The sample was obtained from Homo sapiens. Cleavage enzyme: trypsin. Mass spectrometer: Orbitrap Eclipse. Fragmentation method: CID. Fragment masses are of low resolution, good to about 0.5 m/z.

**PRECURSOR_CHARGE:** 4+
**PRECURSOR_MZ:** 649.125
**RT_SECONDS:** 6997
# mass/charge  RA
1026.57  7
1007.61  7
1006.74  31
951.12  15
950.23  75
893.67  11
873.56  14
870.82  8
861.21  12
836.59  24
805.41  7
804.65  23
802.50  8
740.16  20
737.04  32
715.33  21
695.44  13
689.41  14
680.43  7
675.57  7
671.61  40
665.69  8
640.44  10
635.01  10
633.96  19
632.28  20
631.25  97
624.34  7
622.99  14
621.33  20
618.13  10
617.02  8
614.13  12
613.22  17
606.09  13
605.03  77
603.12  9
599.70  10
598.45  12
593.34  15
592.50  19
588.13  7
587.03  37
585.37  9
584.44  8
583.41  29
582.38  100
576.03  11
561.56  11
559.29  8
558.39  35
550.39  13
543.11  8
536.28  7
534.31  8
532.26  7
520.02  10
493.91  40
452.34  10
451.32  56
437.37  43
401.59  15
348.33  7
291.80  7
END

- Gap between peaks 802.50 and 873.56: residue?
  The separation is 71.06, consistent with alanine (A) at residue mass 71.04.

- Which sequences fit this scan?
  - (+304.21)-EAALLALEEDIQANLIMK(+304.21) [0.99]

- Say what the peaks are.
  y2++ at 291.80, y3++ at 348.33, y1 at 451.32, y1 iso1 at 452.34, b3-H2O or b8++ at 558.39, y7++ at 561.56, y2 at 582.38, y2 iso1 at 583.41, y8++ at 618.13, b9++ at 622.99, b10-H2O++ at 671.61, y9++ at 675.57, b10++ at 680.43, b4 at 689.41, y3 at 695.44, b11++ at 737.04, y10++ at 740.16, b5 at 802.50, y11++ at 804.65, b13++ at 836.59, y12++ at 861.21, b6 at 873.56, b14++ at 893.67, b15++ at 950.23, b16++ at 1006.74

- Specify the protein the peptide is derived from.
  ATPase family gene 2 protein homolog A (AFG2A, Q8NB90), residues 842 to 859.

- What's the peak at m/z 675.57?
  m/z 675.57, ion y9++, the last 9 residues (DIQANLIMK), charge 2+.